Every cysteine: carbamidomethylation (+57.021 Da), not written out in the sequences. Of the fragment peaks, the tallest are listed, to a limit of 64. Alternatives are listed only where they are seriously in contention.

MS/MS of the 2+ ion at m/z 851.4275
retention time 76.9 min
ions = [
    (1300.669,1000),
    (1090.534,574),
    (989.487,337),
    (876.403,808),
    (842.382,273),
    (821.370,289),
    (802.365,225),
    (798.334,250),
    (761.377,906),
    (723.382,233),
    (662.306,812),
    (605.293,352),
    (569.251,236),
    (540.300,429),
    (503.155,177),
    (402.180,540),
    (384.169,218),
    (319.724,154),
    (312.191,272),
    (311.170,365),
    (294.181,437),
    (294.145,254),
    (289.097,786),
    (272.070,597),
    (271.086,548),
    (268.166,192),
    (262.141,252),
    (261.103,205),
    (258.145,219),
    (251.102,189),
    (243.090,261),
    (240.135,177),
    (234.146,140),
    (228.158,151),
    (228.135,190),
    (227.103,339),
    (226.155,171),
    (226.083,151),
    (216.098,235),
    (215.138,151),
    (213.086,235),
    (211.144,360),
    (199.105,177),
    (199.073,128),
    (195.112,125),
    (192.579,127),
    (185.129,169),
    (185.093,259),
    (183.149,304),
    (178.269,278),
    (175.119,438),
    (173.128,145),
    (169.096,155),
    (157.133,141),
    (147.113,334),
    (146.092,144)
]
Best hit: QCLPITIDVGTNNEK (99%)
Chemical formula: C71H120N20O26S; Calculated monoisotopic mass: 1700.8403 Da; Share of listed intensity explained: 59%; Backbone bonds with an ion: 9 of 14; Source protein: Malic enzyme (g.35329, A0A1B6FNU9); Precursor neutral mass: 1700.840 Da; Stretches of unproven order: Q1-C2, P4-I5, T11-E14
Fragment matches: y1 at 147.113, internal LP-CO at 183.149, internal LP at 211.144, internal IT at 215.138, internal TN at 216.098, y2-H2O at 258.145, a2 at 261.103, b2-H2O at 271.086, b2-NH3 at 272.070, b2 at 289.097, internal PIT-H2O at 294.181, internal PIT at 312.191, b3-H2O at 384.169, b3 at 402.180, internal PITID at 540.300, y5 at 605.293, y6 at 662.306, y7 at 761.377, y8 at 876.403, y9 at 989.487, y10 at 1090.534, y12 at 1300.669

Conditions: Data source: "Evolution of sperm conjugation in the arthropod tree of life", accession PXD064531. Sample details: organism: Cuerna striata; material: spermatostyles (pooled from several males); extract: SDS-PAGE gel slice, in-gel tryptic digest; fraction: gel slice 2. Proteolytic enzyme: trypsin. Instrument for these spectra: Orbitrap Fusion Lumos.